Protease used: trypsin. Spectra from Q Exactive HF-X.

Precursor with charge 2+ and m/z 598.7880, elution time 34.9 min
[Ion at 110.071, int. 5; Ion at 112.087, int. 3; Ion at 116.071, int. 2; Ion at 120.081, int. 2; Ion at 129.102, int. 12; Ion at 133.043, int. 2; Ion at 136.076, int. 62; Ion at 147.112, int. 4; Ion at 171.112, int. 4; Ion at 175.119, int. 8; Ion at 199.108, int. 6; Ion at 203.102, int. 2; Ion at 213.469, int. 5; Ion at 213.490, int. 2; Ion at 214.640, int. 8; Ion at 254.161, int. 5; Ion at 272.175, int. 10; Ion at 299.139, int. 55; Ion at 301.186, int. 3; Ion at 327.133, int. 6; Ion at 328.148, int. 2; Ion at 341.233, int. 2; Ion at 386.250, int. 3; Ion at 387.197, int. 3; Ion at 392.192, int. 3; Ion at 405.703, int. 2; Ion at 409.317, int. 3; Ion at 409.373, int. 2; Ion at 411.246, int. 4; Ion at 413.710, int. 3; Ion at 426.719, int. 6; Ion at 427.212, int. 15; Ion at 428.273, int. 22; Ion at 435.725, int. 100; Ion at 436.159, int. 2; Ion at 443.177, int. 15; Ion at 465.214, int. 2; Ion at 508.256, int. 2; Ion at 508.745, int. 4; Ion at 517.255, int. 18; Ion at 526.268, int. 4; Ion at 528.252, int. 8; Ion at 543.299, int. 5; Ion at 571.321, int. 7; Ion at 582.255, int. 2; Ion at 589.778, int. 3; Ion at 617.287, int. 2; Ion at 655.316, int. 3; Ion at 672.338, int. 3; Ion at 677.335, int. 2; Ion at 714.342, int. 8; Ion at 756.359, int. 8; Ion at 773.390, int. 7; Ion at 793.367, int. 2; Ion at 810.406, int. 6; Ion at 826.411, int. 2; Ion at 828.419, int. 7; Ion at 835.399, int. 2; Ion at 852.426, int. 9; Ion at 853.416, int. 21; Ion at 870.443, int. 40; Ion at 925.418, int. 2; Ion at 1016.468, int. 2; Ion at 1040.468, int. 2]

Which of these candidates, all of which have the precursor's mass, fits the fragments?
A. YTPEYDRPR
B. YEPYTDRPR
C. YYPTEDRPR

Which one? C, YYPTEDRPR.

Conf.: near certain
Annotated peaks:
  435.725 y7(2+)
  136.076 imm. Y
  299.139 a2
  870.443 y7
  428.273 y3
  853.416 y7-NH3
  517.255 y8(2+)
  427.212 y7-NH3(2+)
  443.177 int PTED
  272.175 y2
  852.426 y7-H2O
  175.119 y1
  756.359 y6-NH3
  773.390 y6
  327.133 b2
  199.108 int PT
  426.719 y7-H2O(2+)
  543.299 y4
  254.161 y2-H2O
  171.112 int PT-CO
  411.246 y3-NH3
  526.268 y4-NH3
  508.745 y8-NH3(2+)
  655.316 y5-NH3
  112.087 imm. R-NH3
  387.197 y6(2+)
  589.778 parent-H2O(2+)
  672.338 y5
  328.148 int PTE
  508.256 y8-H2O(2+)